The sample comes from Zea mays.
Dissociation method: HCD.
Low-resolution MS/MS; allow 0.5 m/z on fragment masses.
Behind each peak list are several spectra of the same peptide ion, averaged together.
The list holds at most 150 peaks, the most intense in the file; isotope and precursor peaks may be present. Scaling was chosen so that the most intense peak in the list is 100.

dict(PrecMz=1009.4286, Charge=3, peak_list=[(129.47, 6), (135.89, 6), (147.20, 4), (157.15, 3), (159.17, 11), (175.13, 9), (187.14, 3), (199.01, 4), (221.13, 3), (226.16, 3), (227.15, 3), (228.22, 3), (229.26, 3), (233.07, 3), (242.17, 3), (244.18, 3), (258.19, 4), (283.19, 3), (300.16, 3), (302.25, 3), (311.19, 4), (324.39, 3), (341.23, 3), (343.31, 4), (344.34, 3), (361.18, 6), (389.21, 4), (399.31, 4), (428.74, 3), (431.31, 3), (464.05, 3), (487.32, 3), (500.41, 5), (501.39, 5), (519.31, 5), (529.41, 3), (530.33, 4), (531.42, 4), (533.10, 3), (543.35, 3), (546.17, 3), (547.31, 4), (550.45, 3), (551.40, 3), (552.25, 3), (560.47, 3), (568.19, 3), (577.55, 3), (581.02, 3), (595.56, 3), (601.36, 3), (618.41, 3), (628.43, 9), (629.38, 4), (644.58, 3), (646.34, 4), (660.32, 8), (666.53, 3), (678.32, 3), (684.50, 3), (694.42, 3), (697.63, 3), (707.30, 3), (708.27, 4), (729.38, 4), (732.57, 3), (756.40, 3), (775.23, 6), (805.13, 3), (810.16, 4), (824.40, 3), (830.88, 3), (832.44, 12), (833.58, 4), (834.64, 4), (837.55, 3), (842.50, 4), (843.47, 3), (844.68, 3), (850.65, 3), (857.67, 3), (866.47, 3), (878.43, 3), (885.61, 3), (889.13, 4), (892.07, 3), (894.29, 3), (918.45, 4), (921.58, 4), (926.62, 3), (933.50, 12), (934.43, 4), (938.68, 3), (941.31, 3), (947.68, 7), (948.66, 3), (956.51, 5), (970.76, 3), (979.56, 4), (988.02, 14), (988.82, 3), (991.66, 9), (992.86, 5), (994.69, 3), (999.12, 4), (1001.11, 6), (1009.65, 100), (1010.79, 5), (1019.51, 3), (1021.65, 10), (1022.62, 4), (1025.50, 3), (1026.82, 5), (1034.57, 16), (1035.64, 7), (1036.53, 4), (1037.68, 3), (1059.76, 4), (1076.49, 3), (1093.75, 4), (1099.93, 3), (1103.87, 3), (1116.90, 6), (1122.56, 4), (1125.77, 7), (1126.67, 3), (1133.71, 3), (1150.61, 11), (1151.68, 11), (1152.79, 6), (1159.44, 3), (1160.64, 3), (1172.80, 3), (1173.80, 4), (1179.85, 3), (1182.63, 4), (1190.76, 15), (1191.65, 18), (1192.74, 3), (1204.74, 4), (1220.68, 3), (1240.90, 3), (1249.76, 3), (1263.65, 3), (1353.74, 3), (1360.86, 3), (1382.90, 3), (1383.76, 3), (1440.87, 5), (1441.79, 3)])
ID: ASSDWVMGSMM[Oxidation]NGTDSYGVTTGFGATSHR [likely, 75%] or ASSDWVMGSM[Oxidation]MNGTDSYGVTTGFGATSHR [long shot, 20%]
Marked peaks (first sequence): Imm-W 159.17, y1 175.13, b4 361.18, y3 399.31, y4 500.41, b5 547.31, y6 628.43, y6 13C 629.38, b6 646.34, y7 775.23, y8 832.44, y8 13C 833.58, b16(2+) 837.55, y17(2+) 857.67, y9 933.50, y9 13C 934.43, b18(2+) 947.68, y19(2+) 988.02, y10 1034.57, y10 13C 1035.64, y22(2+) 1125.77, y11 1133.71, y12 1190.76, y13 1353.74